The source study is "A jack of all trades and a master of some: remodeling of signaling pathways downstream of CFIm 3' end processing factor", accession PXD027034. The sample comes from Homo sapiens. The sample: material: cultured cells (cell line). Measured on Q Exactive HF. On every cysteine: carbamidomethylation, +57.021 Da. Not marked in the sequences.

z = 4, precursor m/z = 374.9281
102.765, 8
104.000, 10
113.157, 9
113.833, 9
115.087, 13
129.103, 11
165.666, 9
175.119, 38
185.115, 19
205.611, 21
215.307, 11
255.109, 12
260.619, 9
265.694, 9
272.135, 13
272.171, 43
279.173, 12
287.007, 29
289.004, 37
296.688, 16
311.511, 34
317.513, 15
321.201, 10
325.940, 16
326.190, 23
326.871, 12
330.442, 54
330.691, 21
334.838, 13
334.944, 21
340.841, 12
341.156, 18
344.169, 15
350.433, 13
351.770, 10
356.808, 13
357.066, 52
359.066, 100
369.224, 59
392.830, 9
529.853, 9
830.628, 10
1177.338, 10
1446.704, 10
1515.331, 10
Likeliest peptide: DRS[Phospho]PLRRS[Phospho]PPR (0.99)
Mods: phosphorylation on S3 and phosphorylation on S8; Matched intensity: 24%; Bonds covered: 4 of 10; Neutral mass: 1495.683 Da
Matched peaks: 175.119 [y1], 185.115 [y3(2+)], 255.109 [b2-NH3], 272.135 [b2], 272.171 [y2], 341.156 [b3-H3PO4], 350.433 [prec-H3PO4(4+)], 369.224 [y3]